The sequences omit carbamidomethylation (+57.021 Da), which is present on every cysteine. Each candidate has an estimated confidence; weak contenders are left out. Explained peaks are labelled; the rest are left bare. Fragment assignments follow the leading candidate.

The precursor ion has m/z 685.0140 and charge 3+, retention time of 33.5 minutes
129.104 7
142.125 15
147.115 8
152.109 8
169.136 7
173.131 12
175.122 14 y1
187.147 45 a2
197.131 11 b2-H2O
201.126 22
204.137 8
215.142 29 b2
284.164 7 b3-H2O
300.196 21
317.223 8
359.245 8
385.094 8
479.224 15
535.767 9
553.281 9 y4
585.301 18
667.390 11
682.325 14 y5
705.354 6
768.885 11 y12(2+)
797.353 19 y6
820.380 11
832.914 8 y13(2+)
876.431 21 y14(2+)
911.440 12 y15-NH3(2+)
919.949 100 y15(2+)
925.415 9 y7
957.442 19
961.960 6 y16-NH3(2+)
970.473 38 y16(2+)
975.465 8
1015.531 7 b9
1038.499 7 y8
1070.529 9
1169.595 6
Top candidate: LTSSQNRVELQDENYTR, probability 99%
Formula: C84H137N27O33
Precursor error: +16.0 ppm
Intensity explained: 60%
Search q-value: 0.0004

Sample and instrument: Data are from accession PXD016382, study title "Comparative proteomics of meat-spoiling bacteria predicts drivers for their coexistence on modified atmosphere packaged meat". The peptides come from proteins digested with trypsin. Tandem mass spectra were obtained on Q Exactive HF-X by means of HCD fragmentation.